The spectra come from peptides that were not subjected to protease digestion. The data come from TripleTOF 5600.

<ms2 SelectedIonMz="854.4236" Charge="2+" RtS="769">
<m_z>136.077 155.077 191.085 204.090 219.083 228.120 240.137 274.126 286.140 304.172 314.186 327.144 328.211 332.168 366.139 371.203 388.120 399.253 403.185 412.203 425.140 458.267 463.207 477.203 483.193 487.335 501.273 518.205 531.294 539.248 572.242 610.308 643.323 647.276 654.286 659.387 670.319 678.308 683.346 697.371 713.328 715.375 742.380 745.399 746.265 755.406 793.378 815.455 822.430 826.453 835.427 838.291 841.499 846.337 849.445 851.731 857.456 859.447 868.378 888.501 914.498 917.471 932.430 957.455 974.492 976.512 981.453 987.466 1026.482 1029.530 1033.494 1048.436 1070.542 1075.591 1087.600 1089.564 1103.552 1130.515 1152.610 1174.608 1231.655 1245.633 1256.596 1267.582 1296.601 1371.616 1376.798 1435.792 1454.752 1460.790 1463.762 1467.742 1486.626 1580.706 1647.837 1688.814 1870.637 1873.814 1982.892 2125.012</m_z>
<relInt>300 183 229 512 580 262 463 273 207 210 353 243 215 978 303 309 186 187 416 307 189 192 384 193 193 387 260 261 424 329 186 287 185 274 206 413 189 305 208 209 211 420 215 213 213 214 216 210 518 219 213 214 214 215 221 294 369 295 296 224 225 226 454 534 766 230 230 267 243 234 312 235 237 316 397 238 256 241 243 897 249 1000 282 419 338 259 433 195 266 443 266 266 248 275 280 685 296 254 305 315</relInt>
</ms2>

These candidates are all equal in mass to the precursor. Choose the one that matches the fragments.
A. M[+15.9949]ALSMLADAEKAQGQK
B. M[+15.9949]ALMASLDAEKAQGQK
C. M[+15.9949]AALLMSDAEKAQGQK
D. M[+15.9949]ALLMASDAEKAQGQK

The answer is B. Tally of matched b and y ions: 7 for A, 10 for B, 6 for C and 7 for D.

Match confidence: 99%
Labelled peaks: y(5) (531.294) | y(6) (659.387) | y(8) (859.447) | y(9) (974.492) | y(10) (1087.600) | y(11) (1174.608) | y(12) (1245.633) | y(14) 2+ (745.399) | b(2) (219.083) | b(3) (332.168) | b(4) (463.207) | y(3)-H2O (314.186) | y(9)-NH3 (957.455) | y(10)-NH3 (1070.542) | a(2) (191.085) | a(3) (304.172) | parent-CH4SO 2+ (822.430)